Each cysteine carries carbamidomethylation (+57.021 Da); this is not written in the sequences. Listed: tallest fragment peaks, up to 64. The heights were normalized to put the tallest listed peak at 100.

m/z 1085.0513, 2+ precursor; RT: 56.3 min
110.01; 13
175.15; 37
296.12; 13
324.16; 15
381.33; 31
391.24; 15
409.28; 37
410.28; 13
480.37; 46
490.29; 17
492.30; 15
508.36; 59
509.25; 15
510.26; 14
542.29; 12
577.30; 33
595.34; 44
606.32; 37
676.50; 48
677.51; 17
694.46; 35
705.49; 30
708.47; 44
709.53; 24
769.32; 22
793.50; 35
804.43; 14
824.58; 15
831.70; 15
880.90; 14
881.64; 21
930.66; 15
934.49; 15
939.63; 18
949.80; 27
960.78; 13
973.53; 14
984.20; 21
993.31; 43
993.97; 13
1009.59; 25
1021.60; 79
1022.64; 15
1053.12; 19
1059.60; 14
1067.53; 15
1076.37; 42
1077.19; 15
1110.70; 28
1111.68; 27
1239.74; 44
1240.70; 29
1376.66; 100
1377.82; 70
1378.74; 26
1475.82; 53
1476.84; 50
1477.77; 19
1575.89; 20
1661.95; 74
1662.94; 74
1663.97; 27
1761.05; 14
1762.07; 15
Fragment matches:
* 175.15 = y1
* 708.47 = y6
* 1009.59 = y9
* 1110.70 = y10
* 1239.74 = y11
* 1376.66 = y12
* 1475.82 = y13
* 1661.95 = y15
* 831.70 = y15 2+
* 1761.05 = y16
* 880.90 = y16 2+
* 949.80 = y17 2+
* 993.31 = y18 2+
* 409.28 = b4
* 508.36 = b5
* 595.34 = b6
* 694.46 = b7
* 793.50 = b8
* 930.66 = b9
* 1059.60 = b10
* 934.49 = y8-H2O
* 984.20 = y18-H2O 2+
* 391.24 = b4-H2O
* 490.29 = b5-H2O
* 577.30 = b6-H2O
* 676.50 = b7-H2O
* 381.33 = a4
* 480.37 = a5
* 1076.37 = parent-H2O 2+
* 110.01 = H immonium
* 410.28 = b4 isotope
* 509.25 = b5 isotope
* 677.51 = b7-H2O isotope
* 709.53 = y6 isotope
* 1240.70 = y11 isotope
* 1377.82 = y12 isotope
* 1476.84 = y13 isotope
* 1662.94 = y15 isotope
* 1762.07 = y16 isotope
Putative IDs:
* LASHVSVVHETGEDFSSLVR - firm
Modifications: none; Elemental formula: C94H149N27O32; Precursor error: +0.9 ppm; Share of listed intensity explained: 72%; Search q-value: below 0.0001; Protein match: Serine/threonine-protein phosphatase (TGME49_290170, S8GHS2)

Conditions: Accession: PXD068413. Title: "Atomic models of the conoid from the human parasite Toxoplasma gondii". Sampled organism(s): Toxoplasma gondii. Protease for the digest: trypsin. The measurements were made on Orbitrap Eclipse. Fragments were measured at unit resolution, so match them within 0.5 m/z.